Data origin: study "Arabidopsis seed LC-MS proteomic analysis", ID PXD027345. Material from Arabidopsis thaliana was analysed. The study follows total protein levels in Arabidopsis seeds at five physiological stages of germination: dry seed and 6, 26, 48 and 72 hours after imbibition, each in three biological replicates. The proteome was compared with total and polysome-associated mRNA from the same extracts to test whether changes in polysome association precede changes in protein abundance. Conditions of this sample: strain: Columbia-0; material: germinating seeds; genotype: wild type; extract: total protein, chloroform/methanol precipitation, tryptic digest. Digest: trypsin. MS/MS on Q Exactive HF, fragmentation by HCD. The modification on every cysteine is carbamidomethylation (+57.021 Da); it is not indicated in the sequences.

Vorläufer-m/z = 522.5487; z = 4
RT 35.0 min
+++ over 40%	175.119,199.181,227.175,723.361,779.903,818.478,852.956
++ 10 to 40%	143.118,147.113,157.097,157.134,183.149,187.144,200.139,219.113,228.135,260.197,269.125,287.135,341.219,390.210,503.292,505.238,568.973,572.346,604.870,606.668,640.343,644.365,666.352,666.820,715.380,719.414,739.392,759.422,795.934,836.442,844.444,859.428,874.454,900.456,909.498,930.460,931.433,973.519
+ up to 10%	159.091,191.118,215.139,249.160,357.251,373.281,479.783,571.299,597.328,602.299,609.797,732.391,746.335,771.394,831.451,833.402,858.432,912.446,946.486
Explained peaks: 852.956 (y15++) | 147.113 (y1) | 157.097 (b2) | 739.392 (y13++) | 606.668 (y16+++) | 874.454 (y7) | 644.365 (y17+++) | 795.934 (y14++) | 260.197 (y2) | 909.498 (y16++) | 568.973 (y15+++) | 187.144 (y3++) | 844.444 (y15-NH3++) | 341.219 (int. LIN) | 973.519 (y8) | 759.422 (y6) | 373.281 (y3)
Match: GVLINIGRGPHVDEQELIK
Confidence in the match: 99%
PTMs: none
Calculated monoisotopic mass: 2086.1535 Da
Precursor mass error: +5.8 ppm
Cleavages seen: 11 of 18
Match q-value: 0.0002
Source protein: Glyoxylate/hydroxypyruvate reductase A HPR2 (HPR2, Q9CA90)
Protein positions: 225-243
Measured neutral mass: 2086.166 Da
Order not shown by the fragments: G1-V2, G7-H11, E14-E16